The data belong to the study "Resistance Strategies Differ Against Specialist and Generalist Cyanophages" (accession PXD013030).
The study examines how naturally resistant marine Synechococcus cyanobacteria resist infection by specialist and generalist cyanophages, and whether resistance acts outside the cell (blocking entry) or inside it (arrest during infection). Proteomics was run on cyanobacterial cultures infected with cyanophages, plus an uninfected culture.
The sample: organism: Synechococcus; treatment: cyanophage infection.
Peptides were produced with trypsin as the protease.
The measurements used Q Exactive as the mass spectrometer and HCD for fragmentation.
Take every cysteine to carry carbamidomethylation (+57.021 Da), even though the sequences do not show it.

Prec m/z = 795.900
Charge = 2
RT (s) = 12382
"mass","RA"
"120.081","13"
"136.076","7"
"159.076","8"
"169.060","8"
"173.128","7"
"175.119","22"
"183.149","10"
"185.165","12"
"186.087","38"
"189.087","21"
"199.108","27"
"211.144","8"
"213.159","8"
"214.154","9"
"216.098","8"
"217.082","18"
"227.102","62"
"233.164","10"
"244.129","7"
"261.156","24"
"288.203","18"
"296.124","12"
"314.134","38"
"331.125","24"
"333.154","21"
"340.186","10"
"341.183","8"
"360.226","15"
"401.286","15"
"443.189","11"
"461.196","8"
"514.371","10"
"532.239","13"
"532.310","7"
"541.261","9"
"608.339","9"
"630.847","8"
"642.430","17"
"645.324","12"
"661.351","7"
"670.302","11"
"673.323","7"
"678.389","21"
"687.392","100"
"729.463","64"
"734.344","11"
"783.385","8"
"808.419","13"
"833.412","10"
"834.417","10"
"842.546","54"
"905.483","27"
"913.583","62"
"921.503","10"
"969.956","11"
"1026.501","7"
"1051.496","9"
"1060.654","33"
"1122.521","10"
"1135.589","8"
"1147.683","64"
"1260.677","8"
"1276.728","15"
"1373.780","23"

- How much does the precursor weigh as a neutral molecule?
  Computed: 1589.785 Da. Method: (m/z − 1.00728) × 2.

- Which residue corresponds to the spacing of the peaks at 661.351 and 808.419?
  Peak-to-peak difference 147.068; matches phenylalanine (F), residue mass 147.068.

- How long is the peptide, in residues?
  Its length is 15 residues.

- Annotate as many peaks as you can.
  120.081 (immonium F), 159.076 (b2), 216.098 (b3), 244.129 (y2-NH3), 261.156 (y2), 331.125 (b4), 360.226 (y3), 532.310 (y5), 541.261 (b6), 630.847 (y11++), 661.351 (y6), 670.302 (b7), 783.385 (b8), 808.419 (y7), 921.503 (y8), 1260.677 (y11)

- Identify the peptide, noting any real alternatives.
    TGGDPLELFETAVKN, probable